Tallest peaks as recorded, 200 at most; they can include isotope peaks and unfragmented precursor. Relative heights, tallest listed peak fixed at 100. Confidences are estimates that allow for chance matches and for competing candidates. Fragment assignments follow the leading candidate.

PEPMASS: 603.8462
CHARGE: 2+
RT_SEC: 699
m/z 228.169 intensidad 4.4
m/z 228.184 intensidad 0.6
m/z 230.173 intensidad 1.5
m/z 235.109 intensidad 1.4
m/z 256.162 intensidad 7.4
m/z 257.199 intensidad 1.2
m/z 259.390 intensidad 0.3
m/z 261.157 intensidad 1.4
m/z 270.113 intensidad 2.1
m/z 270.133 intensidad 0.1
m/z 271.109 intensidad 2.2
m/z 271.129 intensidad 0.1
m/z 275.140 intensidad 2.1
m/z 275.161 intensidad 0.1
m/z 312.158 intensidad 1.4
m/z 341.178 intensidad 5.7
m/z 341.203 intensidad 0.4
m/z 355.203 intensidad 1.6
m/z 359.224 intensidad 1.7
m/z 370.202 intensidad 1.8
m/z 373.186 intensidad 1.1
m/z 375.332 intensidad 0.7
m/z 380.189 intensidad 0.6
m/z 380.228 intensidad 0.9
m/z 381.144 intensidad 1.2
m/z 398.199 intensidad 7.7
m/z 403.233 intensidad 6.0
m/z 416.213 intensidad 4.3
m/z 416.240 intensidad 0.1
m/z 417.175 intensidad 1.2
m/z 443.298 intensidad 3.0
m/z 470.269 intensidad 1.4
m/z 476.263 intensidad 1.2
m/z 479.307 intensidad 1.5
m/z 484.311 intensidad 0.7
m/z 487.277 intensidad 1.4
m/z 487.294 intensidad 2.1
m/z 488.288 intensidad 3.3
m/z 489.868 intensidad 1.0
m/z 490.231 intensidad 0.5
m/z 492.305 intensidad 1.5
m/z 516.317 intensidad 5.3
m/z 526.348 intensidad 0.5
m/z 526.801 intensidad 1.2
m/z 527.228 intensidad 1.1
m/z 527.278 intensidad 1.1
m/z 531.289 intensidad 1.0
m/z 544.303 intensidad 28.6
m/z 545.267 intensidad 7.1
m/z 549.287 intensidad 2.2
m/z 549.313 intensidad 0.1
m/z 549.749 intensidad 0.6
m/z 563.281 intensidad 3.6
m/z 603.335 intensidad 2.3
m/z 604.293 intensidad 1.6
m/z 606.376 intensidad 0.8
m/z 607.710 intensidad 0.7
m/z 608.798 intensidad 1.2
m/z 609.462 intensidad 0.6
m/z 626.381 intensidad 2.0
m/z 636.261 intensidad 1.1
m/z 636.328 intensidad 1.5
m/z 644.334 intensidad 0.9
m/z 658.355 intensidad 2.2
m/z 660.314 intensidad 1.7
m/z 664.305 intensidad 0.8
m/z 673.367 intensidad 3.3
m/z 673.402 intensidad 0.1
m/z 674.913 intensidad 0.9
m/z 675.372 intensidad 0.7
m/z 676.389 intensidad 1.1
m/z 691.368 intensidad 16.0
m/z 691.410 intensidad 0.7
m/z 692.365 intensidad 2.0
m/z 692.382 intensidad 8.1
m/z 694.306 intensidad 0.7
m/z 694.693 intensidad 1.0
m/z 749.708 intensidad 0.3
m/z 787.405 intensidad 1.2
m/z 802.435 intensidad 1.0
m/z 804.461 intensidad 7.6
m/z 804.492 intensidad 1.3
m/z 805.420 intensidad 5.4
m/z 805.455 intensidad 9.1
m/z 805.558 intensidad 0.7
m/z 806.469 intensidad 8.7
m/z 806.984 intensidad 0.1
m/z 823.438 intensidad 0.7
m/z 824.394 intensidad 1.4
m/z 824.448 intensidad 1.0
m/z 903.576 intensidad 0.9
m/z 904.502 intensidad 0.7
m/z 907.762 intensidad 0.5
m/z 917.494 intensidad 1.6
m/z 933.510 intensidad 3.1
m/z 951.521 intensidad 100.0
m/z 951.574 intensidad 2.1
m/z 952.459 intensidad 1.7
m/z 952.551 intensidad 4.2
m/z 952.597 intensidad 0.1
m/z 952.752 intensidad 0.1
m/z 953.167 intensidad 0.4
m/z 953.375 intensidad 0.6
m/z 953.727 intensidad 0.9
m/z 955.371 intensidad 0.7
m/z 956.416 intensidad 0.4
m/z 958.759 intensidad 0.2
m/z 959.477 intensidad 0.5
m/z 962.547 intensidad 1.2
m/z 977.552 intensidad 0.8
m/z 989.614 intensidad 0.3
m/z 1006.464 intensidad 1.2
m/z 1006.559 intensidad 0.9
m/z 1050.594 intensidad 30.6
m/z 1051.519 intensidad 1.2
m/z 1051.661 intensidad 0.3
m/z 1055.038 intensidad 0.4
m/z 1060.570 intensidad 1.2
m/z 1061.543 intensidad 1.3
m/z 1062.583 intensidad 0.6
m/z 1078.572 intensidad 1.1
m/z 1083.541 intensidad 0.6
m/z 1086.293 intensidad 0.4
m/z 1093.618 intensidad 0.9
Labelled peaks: 487.294 = y4; 544.303 = y5 +G; 691.368 = y6 +F; 804.461 = y7 +I; 951.521 = y8 +F; 476.263 = y8(2+); 1050.594 = y9 +V; 256.162 = b2 +(cam)-VV; 403.233 = b3 +F; 516.317 = b4 +I; 1060.570 = b9; 470.269 = y4-17; 527.278 = y5-17; 673.367 = y6-18; 933.510 = y8-18; 228.169 = a2; 261.157 = internal FI; 341.178 = internal PDK; 398.199 = internal GPDK; 417.175 = internal FGPD; 692.365 = y6+i
What it could be:
1. (cam)-VVFIFGPDKK, probability 85%
2. another sequence or form, probability 15%
PTMs: carbamidomethylation on the N-terminus; Bond coverage: 7 of 9; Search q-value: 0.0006; Protein: Peroxiredoxin-6 (Prdx6, O08709); Residues: 133-142; Protein's organism: Mus musculus; Measured neutral mass: 1205.678 Da

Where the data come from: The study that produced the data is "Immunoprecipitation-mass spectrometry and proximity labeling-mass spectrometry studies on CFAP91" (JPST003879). Sample origin: Mus musculus. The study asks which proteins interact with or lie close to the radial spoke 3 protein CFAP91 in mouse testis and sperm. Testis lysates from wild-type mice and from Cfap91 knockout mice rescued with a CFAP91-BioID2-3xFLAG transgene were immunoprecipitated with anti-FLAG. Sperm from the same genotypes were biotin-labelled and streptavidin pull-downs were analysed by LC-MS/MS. Sample conditions: method: nanoLC-MS/MS, timsTOF Pro. The proteins underwent trypsin digestion.